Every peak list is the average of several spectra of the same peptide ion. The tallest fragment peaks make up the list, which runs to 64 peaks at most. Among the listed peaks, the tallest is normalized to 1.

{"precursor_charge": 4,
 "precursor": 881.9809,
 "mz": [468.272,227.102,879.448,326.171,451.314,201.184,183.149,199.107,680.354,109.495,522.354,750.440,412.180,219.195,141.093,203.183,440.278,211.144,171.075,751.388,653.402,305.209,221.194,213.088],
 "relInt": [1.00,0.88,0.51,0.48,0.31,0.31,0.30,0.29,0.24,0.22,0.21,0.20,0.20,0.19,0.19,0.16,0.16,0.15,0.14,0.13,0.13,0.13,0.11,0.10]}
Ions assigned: {"y1": 451.31, "y2": 522.35, "y3": 653.40, "b1": 468.27, "b3": 680.35, "b4": 751.39, "b5": 879.45, "a1": 440.28, "int. PEV": 326.17, "int. PDAQ": 412.18, "whole tag": 305.21}
Shortlist:
* [iTRAQ8plex]-YPDAQVISLGIGDTTEPIPEVITSAMAK[iTRAQ8plex], 90%
Modified residues: an iTRAQ 8-plex tag on the N-terminus and an iTRAQ 8-plex tag on K28
Explained intensity: 52%
Organism: Arabidopsis thaliana
Order taken from the database: P2-D3, V6-A25

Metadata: The sample was prepared from Arabidopsis thaliana. Fragmentation used: HCD.